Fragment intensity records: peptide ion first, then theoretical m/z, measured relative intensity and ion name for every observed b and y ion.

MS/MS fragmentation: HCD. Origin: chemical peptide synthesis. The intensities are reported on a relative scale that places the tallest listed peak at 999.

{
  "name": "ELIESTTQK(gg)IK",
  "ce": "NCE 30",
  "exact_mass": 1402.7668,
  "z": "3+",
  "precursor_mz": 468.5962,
  "msms": [[147.1128, 529, "y_1"], [243.1339, 979, "b_2"], [260.1969, 430, "y_2"], [315.7003, 30, "y_4^2"], [356.2180, 180, "b_3"], [366.2242, 150, "y_5^2"], [416.7480, 150, "y_6^2"], [460.2640, 160, "y_7^2"], [485.2606, 120, "b_4"], [502.3347, 999, "y_3"], [524.7853, 80, "y_8^2"], [581.3273, 80, "y_9^2"], [630.3933, 719, "y_4"], [731.4410, 729, "y_5"], [832.4887, 250, "y_6"], [919.5207, 559, "y_7"], [1048.5634, 150, "y_8"]]
}

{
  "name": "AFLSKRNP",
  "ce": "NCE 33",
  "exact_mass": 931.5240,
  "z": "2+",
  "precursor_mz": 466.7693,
  "msms": [[116.0706, 10, "y_1"], [219.1128, 340, "b_2"], [230.1135, 20, "y_2"], [257.6584, 30, "y_4^2"], [301.1745, 70, "y_5^2"], [332.1969, 30, "b_3"], [357.7165, 220, "y_6^2"], [386.2146, 150, "y_3"], [431.2507, 150, "y_7^2"], [514.3096, 210, "y_4"], [601.3416, 999, "y_5"], [714.4257, 759, "y_6"], [861.4941, 40, "y_7"]]
}

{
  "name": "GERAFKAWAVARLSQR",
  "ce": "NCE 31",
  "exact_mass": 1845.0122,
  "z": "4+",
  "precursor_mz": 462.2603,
  "msms": [[175.1190, 75, "y_1"], [343.1725, 45, "b_3"], [345.1901, 45, "b_6^2"], [362.8771, 30, "y_9^3"], [365.7196, 60, "y_6^2"], [380.7086, 298, "b_7^2"], [390.2096, 30, "y_3"], [414.2096, 60, "b_4"], [415.2538, 209, "y_7^2"], [429.2544, 30, "y_11^3"], [450.7723, 999, "y_8^2"], [473.7483, 45, "b_8^2"], [478.2773, 30, "y_12^3"], [503.2936, 45, "y_4"], [509.2669, 30, "b_9^2"], [543.8120, 775, "y_9^2"], [561.2780, 209, "b_5"], [579.3306, 507, "y_10^2"], [643.3780, 30, "y_11^2"], [689.3729, 119, "b_6"], [760.4100, 45, "b_7"]]
}

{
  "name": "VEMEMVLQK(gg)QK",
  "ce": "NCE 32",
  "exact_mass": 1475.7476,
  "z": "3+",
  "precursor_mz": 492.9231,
  "msms": [[147.1128, 140, "y_1"], [229.1183, 559, "b_2"], [275.1714, 150, "y_2"], [323.1876, 30, "y_4^2"], [360.1588, 250, "b_3"], [379.7296, 80, "y_5^2"], [489.2014, 410, "b_4"], [494.7841, 30, "y_7^2"], [517.3093, 779, "y_3"], [559.3054, 10, "y_8^2"], [620.2418, 360, "b_5"], [624.8256, 30, "y_9^2"], [645.3679, 709, "y_4"], [719.3102, 100, "b_6"], [758.4519, 999, "y_5"], [857.5203, 380, "y_6"], [988.5608, 250, "y_7"], [1117.6034, 90, "y_8"]]
}

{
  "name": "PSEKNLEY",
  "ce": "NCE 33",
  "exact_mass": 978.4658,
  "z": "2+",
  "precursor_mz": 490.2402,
  "msms": [[182.0812, 999, "y_1"], [185.0921, 170, "b_2"], [314.1347, 130, "b_3"], [335.1819, 120, "b_6^2"], [399.7032, 180, "b_7^2"], [538.2507, 190, "y_4"], [556.2725, 250, "b_5"], [666.3457, 140, "y_5"], [669.3566, 270, "b_6"], [795.3883, 140, "y_6"], [798.3992, 300, "b_7"], [882.4203, 430, "y_7"]]
}

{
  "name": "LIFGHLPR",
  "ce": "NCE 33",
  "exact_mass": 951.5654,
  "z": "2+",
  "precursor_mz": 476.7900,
  "msms": [[175.1190, 30, "y_1"], [227.1754, 130, "b_2"], [261.6610, 180, "y_4^2"], [272.1717, 140, "y_2"], [290.1717, 130, "y_5^2"], [363.7059, 280, "y_6^2"], [385.2558, 130, "y_3"], [420.2480, 50, "y_7^2"], [522.3147, 90, "y_4"], [568.3242, 30, "b_5"], [579.3362, 360, "y_5"], [726.4045, 999, "y_6"], [839.4886, 90, "y_7"]]
}

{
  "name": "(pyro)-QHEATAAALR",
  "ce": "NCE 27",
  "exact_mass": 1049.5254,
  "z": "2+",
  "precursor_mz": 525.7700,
  "msms": [[175.1190, 120, "y_1"], [249.0982, 999, "b_2"], [288.2030, 90, "y_2"], [359.2401, 190, "y_3"], [378.1408, 819, "b_3"], [430.2773, 330, "y_4"], [449.1779, 589, "b_4"], [470.2540, 30, "y_9^2"], [501.3144, 579, "y_5"], [550.2256, 230, "b_5"], [602.3621, 789, "y_6"], [621.2627, 90, "b_6"], [673.3992, 849, "y_7"], [692.2998, 120, "b_7"], [763.3369, 90, "b_8"], [802.4418, 789, "y_8"], [876.4210, 30, "b_9"]]
}

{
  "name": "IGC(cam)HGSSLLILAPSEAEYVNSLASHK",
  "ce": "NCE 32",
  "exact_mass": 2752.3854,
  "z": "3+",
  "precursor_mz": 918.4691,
  "msms": [[147.1128, 40, "y_1"], [171.1128, 10, "b_2"], [284.1717, 90, "y_2"], [371.2037, 110, "y_3"], [406.6896, 100, "b_8^2"], [442.2408, 120, "y_4"], [463.2317, 330, "b_9^2"], [468.2024, 50, "b_4"], [509.7694, 10, "y_9^2"], [519.7737, 320, "b_10^2"], [525.2238, 30, "b_5"], [555.3250, 70, "y_5"], [576.3157, 100, "b_11^2"], [609.8093, 20, "y_11^2"], [611.8343, 20, "b_12^2"], [612.2559, 40, "b_6"], [642.3569, 100, "y_6"], [674.3306, 30, "y_12^2"], [699.2879, 80, "b_7"], [717.8466, 20, "y_13^2"], [756.3999, 290, "y_7"], [766.3730, 380, "y_14^2"], [768.3979, 20, "b_15^2"], [801.8915, 60, "y_15^2"], [803.9165, 20, "b_16^2"], [812.3719, 420, "b_8"], [855.4683, 210, "y_8"], [858.4336, 10, "y_16^2"], [868.4378, 20, "b_17^2"], [925.4560, 999, "b_9"], [1018.5316, 260, "y_9"], [1038.5400, 709, "b_10"], [1147.5742, 200, "y_10"], [1151.6241, 220, "b_11"], [1218.6113, 190, "y_11"], [1222.6613, 370, "b_12"], [1347.6539, 70, "y_12"], [1434.6859, 80, "y_13"], [1531.7388, 559, "y_14"], [1602.7759, 90, "y_15"], [1715.8599, 20, "y_16"]]
}

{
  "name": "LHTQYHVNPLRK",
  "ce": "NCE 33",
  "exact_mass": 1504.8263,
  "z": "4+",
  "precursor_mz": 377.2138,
  "msms": [[147.1128, 94, "y_1"], [251.1503, 547, "b_2"], [257.1790, 339, "y_4^2"], [288.5118, 38, "y_7^3"], [303.2139, 377, "y_2"], [314.2005, 38, "y_5^2"], [352.1979, 57, "b_3"], [363.7347, 38, "y_6^2"], [390.6930, 151, "b_6^2"], [416.2980, 302, "y_3"], [432.2641, 264, "y_7^2"], [440.2272, 57, "b_7^2"], [453.9142, 19, "b_11^3"], [464.9214, 75, "y_11^3"], [480.2565, 57, "b_4"], [497.2487, 94, "b_8^2"], [513.3508, 999, "y_4"], [513.7958, 132, "y_8^2"], [602.3171, 19, "b_10^2"], [627.3937, 698, "y_5"], [643.3198, 75, "b_5"], [726.4621, 452, "y_6"], [780.3787, 38, "b_6"], [863.5210, 75, "y_7"], [1026.5844, 38, "y_8"]]
}

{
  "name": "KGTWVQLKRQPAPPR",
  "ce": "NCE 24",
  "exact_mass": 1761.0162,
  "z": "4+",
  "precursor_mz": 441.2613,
  "msms": [[175.1190, 40, "y_1"], [369.2245, 320, "y_3"], [411.2407, 40, "y_7^2"], [465.2736, 160, "b_12^3"], [473.2507, 80, "b_4"], [475.2881, 200, "y_8^2"], [492.6246, 80, "y_12^3"], [526.3072, 120, "y_13^3"], [531.8302, 280, "y_9^2"], [537.3143, 40, "y_5"], [545.3143, 999, "y_14^3"], [572.3191, 80, "b_5"], [595.8594, 240, "y_10^2"]]
}

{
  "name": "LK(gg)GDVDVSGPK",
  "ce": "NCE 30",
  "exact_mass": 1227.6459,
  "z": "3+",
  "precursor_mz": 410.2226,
  "msms": [[147.1128, 120, "y_1"], [244.1656, 390, "y_2"], [264.6425, 30, "b_4^2"], [301.1870, 360, "y_3"], [356.2292, 130, "b_2"], [388.2191, 999, "y_4"], [413.2507, 20, "b_3"], [487.2875, 420, "y_5"], [528.2776, 290, "b_4"], [602.3144, 539, "y_6"], [627.3461, 140, "b_5"], [701.3828, 60, "y_7"], [742.3730, 280, "b_6"], [816.4098, 20, "y_8"], [841.4414, 30, "b_7"], [873.4312, 90, "y_9"]]
}

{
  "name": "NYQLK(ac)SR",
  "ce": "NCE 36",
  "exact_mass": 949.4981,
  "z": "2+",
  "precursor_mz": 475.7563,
  "msms": [[175.1190, 230, "y_1"], [262.1510, 290, "y_2"], [278.1135, 150, "b_2"], [406.1721, 120, "b_3"], [432.2565, 460, "y_3"], [545.3406, 879, "y_4"], [673.3992, 999, "y_5"]]
}

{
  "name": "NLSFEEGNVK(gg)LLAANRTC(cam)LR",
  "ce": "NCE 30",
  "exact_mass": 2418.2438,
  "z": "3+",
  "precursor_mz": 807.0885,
  "msms": [[175.1190, 50, "y_1"], [228.1343, 270, "b_2"], [315.1663, 70, "b_3"], [445.7349, 10, "y_7^2"], [481.2534, 10, "y_8^2"], [537.7955, 20, "y_9^2"], [591.2773, 20, "b_5"], [594.3375, 40, "y_10^2"], [715.4064, 70, "y_11^2"], [764.9407, 50, "y_12^2"], [821.9621, 70, "y_13^2"], [850.4728, 390, "y_14^2"], [890.4625, 20, "y_7"], [914.9941, 390, "y_15^2"], [961.4996, 20, "y_8"], [979.5154, 549, "y_16^2"], [1053.0497, 519, "y_17^2"], [1096.5657, 999, "y_18^2"]]
}